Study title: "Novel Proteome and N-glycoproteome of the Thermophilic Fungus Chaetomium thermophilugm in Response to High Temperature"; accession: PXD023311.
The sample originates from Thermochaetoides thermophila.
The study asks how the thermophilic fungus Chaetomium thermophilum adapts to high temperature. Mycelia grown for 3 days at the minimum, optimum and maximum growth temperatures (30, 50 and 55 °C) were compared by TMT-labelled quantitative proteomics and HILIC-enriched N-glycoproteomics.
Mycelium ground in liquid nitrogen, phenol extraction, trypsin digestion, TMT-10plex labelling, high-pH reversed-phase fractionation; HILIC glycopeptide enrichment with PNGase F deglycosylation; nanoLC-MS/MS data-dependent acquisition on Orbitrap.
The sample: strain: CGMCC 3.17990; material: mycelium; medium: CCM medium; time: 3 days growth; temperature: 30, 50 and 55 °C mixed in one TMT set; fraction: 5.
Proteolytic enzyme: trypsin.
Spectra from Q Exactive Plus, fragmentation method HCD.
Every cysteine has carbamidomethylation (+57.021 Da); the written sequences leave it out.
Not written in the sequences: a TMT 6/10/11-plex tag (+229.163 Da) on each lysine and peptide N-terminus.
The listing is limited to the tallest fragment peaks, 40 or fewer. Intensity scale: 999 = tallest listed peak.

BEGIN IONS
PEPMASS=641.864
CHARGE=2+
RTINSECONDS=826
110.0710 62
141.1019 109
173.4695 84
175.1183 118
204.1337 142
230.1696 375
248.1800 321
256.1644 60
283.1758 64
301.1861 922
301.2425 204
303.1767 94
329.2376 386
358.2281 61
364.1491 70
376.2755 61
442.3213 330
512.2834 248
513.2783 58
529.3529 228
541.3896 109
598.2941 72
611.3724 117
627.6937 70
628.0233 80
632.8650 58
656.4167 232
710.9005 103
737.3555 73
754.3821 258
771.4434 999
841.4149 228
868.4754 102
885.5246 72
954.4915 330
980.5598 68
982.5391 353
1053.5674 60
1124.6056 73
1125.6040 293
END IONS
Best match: VLSPPAGEGAR (prob. 90%)
Modified residues: only the fixed ones
Elemental formula: C53[13C]4H96N15[15N]O17
Monoisotopic mass: 1281.7244 Da
Intensity explained: 35%
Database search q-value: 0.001
From protein: Fe2OG dioxygenase domain-containing protein (CTHT_0058300, G0SCS9)
Protein's organism: Chaetomium thermophilum
Residues the ladder does not order: P4-E8, G9-A10
What each peak is: {"175.1183": "y1", "230.1696": "tag ion", "301.2425": "a1", "303.1767": "y3", "329.2376": "b1", "442.3213": "b2", "529.3529": "b3", "632.8650": "p-H2O^2", "737.3555": "y8-NH3", "754.3821": "y8", "841.4149": "y9", "954.4915": "y10", "980.5598": "b8"}